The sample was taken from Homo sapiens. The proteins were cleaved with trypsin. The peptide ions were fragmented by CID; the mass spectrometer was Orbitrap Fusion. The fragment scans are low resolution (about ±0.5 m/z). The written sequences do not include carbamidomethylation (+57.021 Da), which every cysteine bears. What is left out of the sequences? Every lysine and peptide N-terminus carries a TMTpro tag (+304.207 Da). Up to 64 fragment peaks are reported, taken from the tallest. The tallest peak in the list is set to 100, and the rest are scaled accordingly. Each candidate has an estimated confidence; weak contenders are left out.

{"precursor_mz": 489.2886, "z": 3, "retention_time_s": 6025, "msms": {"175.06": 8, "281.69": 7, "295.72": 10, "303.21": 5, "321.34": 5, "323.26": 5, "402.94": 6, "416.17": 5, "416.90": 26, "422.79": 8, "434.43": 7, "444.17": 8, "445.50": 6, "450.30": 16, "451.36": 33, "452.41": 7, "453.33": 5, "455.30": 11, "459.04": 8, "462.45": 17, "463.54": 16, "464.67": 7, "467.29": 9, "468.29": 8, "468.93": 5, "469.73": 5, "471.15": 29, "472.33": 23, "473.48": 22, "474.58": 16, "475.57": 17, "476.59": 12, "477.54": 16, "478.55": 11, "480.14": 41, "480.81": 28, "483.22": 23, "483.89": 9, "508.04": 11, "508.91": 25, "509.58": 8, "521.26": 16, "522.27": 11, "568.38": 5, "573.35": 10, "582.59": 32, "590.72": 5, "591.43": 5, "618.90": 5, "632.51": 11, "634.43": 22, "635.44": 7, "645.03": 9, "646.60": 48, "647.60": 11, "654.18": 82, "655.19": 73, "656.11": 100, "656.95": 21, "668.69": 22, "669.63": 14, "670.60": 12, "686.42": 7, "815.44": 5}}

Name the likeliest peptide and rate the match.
{"RELELAFQR": "firm"}

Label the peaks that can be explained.
175.06 = y1; 303.21 = y2; 450.30 = y3; 521.26 = y4; 634.43 = y5; 295.72 = b2(2+); 416.90 = b4(2+); 508.91 = b6(2+); 582.59 = b7(2+); 646.60 = b8(2+); 686.42 = b3-NH3; 573.35 = b2-NH3 or b7-H2O(2+); 635.44 = y5 iso1

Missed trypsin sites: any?
The number of missed sites is 1: after R1.

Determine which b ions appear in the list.
b2, b4, b6, b7 and b8.